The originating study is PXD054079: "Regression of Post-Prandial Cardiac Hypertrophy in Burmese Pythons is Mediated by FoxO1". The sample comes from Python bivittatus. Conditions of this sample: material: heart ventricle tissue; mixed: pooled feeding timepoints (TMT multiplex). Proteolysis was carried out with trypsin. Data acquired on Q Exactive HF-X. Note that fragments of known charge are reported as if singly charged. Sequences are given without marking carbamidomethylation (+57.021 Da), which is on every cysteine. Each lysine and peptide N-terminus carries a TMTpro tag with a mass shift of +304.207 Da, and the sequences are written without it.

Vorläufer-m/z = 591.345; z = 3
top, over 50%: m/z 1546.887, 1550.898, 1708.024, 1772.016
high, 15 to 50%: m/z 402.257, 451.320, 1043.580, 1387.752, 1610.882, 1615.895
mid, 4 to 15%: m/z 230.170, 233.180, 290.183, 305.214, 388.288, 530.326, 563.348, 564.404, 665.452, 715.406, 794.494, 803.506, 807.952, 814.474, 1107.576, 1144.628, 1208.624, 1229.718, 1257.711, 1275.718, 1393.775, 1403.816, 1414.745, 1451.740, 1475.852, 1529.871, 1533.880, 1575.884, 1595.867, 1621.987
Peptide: RPSSVM[Oxidation]ETIK (confidence 0.90)
Calculated mass: 1771.0159 Da; Bond coverage: 4 of 9; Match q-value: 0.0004; Residues the ladder does not order: R1-M6
Fragment annotation:
mz,ion
1772.02,parent
451.32,y1
1043.58,b7-CH4SO
1144.63,b8-CH4SO
564.40,y2
1257.71,b9-CH4SO
665.45,y3
305.21,whole tag
1208.62,b8
814.47,b5-NH3
715.41,b4-NH3
1107.58,b7
794.49,y4